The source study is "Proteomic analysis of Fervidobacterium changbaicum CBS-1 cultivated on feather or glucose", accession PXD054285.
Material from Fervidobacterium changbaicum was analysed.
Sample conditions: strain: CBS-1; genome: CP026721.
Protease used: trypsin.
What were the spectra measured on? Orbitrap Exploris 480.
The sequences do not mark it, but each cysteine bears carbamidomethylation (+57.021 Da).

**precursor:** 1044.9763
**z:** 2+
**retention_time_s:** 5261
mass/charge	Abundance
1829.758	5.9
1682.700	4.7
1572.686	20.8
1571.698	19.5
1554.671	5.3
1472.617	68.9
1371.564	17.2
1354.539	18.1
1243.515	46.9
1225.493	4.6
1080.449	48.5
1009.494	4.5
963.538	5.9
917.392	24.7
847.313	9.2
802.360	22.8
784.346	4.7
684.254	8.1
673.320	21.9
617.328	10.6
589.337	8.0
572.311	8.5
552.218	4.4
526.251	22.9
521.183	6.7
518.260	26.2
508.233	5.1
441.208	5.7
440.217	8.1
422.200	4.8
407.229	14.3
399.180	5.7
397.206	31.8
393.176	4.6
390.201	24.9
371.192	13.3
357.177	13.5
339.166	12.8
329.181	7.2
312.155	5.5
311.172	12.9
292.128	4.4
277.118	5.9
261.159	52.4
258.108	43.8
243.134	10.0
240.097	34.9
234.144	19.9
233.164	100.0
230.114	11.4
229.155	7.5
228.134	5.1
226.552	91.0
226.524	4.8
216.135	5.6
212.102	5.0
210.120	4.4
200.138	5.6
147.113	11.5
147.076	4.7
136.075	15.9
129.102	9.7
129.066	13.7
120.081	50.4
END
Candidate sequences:
1. FIEQVTQYYDEFEYSK - 0.99
Mods: none; Intensity explained: 80%; Bonds covered: 14 of 15; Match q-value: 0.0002; Protein match: Isoleucine--tRNA ligase (ileS, A0ABX5QSI5); Taxon: Fervidobacterium changbaicum; Observed mass: 2087.938 Da; Residues whose order the peaks leave open: F1-I2
Explained peaks:
120.08  imm F
129.10  y1-H2O
136.08  imm Y
147.11  y1
200.14  internal-QV-CO
212.10  internal-TQ-H2O
216.14  y2-H2O
228.13  internal-QV
230.11  internal-TQ
233.16  a2
234.14  y2
240.10  internal-EQ-H2O
243.13  internal-IE
258.11  internal-EQ
261.16  b2
277.12  internal-EF
292.13  internal-QY
311.17  internal-QVT-H2O
329.18  internal-QVT
339.17  internal-EQV-H2O
357.18  internal-EQV
371.19  internal-IEQ
390.20  b3
393.18  internal-TQY
397.21  y3
508.23  y4-H2O
518.26  b4
521.18  internal-DEFE
526.25  y4
589.34  a5
617.33  b5
673.32  y5
784.35  y6-H2O
802.36  y6
917.39  y7
1009.49  b8
1080.45  y8
1225.49  y9-H2O
1243.52  y9
1354.54  y10-NH3
1371.56  y10
1472.62  y11
1554.67  y12-NH3
1571.70  y12
1682.70  y13-NH3